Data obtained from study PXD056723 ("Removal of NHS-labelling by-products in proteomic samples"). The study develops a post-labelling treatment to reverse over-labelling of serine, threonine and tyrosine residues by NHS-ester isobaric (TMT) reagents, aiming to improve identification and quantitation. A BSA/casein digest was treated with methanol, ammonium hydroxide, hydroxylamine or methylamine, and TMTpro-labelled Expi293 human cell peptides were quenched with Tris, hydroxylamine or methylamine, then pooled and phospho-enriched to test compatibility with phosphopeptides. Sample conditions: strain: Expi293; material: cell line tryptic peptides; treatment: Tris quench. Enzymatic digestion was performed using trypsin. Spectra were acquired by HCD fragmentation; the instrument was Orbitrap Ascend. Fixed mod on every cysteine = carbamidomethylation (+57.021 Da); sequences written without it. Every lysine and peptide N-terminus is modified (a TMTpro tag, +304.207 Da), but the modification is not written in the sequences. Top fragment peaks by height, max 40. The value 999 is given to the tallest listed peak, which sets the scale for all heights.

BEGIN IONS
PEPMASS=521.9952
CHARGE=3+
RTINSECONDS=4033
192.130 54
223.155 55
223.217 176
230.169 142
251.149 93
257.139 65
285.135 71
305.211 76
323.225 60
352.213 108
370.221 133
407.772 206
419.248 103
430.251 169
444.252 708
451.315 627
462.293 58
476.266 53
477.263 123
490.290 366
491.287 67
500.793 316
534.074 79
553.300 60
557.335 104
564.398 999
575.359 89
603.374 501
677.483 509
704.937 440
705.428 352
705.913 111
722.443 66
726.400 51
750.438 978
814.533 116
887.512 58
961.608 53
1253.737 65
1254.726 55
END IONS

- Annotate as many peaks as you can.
  451.315	y1
564.398	y2
677.483	y3
814.533	y4
407.772	y4^2
961.608	y5
419.248	b1
490.290	b2
603.374	b3
750.438	b4
444.252	b5^2
500.793	b6^2
557.335	b7^2
462.293	a2
722.443	a4
223.155	HL-CO internal
251.149	HL internal
305.211	tag ion

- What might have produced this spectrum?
  NAIFHLLK
Certainty: 99%